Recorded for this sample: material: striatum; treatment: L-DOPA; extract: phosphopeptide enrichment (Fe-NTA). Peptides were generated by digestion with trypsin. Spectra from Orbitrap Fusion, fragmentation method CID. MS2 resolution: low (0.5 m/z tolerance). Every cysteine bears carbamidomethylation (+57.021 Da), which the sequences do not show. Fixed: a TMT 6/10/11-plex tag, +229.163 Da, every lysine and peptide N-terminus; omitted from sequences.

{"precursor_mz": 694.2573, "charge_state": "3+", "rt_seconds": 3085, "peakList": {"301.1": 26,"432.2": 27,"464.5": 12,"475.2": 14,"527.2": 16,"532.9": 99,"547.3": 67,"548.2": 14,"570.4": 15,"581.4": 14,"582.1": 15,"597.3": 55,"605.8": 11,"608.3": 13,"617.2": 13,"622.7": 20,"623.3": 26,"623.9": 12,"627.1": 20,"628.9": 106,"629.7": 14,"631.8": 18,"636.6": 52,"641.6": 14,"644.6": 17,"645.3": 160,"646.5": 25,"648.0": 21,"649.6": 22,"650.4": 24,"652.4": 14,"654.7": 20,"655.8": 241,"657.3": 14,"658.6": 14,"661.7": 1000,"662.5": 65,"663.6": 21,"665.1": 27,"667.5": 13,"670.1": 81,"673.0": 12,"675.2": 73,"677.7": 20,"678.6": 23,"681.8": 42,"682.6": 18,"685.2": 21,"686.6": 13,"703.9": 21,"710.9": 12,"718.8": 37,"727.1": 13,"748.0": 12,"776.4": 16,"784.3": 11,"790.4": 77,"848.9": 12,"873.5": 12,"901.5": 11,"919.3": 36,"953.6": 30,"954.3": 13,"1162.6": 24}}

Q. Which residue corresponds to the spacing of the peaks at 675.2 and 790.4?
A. The gap amounts to 115.2; the matching residue is aspartate (D) at residue mass 115.0.

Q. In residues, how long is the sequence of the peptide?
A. 15 residues.

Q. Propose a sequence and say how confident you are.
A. APES[Phospho]DT[Phospho]GDEDQDQER (confidence 0.99)

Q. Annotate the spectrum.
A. 301.1 -> b1, 432.2 -> y3, 532.9 -> b8-H3PO4 2+, 547.3 -> y4, 548.2 -> y4 M+1, 597.3 -> b9-H3PO4 2+, 645.3 -> y11-H3PO4 2+, 661.7 -> precursor-H3PO4 3+, 675.2 -> y5, 685.2 -> y11-H2O 2+, 703.9 -> b10 2+, 718.8 -> b11-H3PO4 2+, 790.4 -> y6, 919.3 -> y7, 1162.6 -> b8

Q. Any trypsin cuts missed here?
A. It has none.

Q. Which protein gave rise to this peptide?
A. Erythrocyte membrane protein band 4.1 like 1 (Epb41l1, E9PV14), residues 1252 to 1266.